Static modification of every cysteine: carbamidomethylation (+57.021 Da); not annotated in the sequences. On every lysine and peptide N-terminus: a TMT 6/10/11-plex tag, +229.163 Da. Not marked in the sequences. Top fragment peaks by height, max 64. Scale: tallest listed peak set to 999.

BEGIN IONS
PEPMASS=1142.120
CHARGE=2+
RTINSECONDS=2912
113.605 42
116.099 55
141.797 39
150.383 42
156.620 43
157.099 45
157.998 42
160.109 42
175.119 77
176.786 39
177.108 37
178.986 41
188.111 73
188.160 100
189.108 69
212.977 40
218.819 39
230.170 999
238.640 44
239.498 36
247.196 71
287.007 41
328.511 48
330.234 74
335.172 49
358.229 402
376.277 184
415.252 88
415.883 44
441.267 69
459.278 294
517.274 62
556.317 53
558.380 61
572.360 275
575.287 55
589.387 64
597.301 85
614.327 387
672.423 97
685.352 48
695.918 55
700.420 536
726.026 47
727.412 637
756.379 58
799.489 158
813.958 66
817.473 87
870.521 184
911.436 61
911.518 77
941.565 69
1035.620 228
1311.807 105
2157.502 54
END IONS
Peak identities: 175.119: y1 +R, 517.274: y5, 614.327: y6 +P, 727.412: y7 +L, 358.229: b1 +Q, 459.278: b2 +T, 572.360: b3 +L, 700.420: b4 +Q, 799.489: b5 +V, 870.521: b6 +A, 941.565: b7 +A, 597.301: y6-NH3, 441.267: b2-H2O, 330.234: a1, 672.423: a4, 230.170: tag ion
Likeliest peptide: QTLQVAAENIGSDLPPSASR
Estimated confidence: 0.90
Elemental formula: C94[13C]4H164N27[15N]O34; Intensity explained: 64%; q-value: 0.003; Protein: TBC1 domain family member 1 (Tbc1d1, Q60949); Taxon: Mus musculus

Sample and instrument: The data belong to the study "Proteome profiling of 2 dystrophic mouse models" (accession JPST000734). The analysed material came from Mus musculus. Recorded for this sample: strain: C57BL/6 background; material: tibialis anterior muscle; health: mixed: healthy and Duchenne muscular dystrophy models; time: 80 weeks of age; multiplexed genotypes: wild type, mdx, mdx52 (3 mice each); fraction: IEF fraction 40. Enzymatic digestion was performed using trypsin. Data were collected with HCD fragmentation on Q Exactive.